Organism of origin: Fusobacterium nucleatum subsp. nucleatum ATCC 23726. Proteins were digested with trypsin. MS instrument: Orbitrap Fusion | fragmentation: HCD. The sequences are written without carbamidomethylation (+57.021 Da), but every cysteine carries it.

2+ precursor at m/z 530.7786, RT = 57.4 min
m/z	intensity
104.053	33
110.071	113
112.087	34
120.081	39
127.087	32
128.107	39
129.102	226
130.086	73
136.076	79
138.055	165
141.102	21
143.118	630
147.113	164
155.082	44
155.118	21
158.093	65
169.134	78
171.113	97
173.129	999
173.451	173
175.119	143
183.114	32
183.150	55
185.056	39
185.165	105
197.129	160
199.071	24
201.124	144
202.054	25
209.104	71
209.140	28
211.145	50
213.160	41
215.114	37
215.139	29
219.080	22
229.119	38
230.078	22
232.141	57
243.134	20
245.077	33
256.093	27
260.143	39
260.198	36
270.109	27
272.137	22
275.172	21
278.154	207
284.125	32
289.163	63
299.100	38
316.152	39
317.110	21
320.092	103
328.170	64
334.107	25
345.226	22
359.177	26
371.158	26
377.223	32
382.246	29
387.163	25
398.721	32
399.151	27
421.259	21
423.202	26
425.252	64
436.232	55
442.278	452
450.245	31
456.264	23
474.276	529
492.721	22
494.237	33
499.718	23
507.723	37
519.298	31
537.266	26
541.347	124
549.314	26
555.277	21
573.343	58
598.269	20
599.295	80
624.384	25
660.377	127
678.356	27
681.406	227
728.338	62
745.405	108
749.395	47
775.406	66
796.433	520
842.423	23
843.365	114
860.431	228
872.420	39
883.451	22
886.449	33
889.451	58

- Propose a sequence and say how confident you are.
  SIDGM(+15.99)VPIGR [99%]

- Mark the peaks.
  104.05 Imm-M
112.09 Imm-R-NH3
158.09 y1-NH3
173.13 a2
175.12 y1
183.11 b2-H2O
201.12 b2
215.11 y2-NH3
232.14 y2
316.15 b3
320.09 internal DGM(+15.99)
345.23 y3
425.25 y4-NH3
442.28 y4
541.35 y5
555.28 b6-CH4SO
624.38 y6-CH4SO
681.41 y7-CH4SO
745.41 y7
796.43 y8-CH4SO
842.42 y8-H2O
860.43 y8
Probable co-eluting peptide: GINDSVPVMK, 2+, precursor 530.28. Ions: y1 147.11, b2 171.11, y2 278.15, y3 377.22, y4 474.28, y5 573.34, y6 660.38, y7 775.41, y8 889.45